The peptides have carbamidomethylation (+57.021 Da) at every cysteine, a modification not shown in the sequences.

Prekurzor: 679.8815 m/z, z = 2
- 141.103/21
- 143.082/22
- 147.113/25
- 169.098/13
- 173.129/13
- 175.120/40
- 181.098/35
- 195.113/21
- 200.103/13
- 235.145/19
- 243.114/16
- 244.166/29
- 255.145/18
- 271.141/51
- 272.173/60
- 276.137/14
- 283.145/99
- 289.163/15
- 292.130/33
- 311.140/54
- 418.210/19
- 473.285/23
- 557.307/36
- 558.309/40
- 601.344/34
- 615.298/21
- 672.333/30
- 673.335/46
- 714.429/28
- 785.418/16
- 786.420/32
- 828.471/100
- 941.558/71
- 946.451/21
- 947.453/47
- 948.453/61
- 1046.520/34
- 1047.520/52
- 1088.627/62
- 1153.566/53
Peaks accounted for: 175.120 y1 +R | 289.163 y2 +N | 473.285 y4 +AI | 601.344 y5 +Q | 714.429 y6 +L | 828.471 y7 +N | 941.558 y8 +I | 1088.627 y9 +F | 143.082 b2 +AA | 271.141 b3 +Q | 418.210 b4 +F
Likeliest peptide: AAQFINLQAINR
Confidence: 99%
Mods: none
Monoisotopic mass: 1357.7466 Da
Mass error: +1.3 ppm
Bonds covered: 9 of 11
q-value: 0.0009
Protein: GB1/RHD3-type G domain-containing protein (101737960, A0A8R2ANI8)
Location: 568-579
Species: Bombyx mori
Neutral mass: 1357.748 Da
Peptide ends: one end was not made by the enzyme
Residues whose order the peaks leave open: A9-I10

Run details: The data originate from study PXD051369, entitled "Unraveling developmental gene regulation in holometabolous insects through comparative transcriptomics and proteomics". The analysed material came from Bombyx mori. Sample details: material: whole animal; time: pupa, day 3 post-pupation; stage: pupa. Protein cleavage by trypsin. The peptide ions were fragmented by HCD; the mass spectrometer was Orbitrap Exploris 480.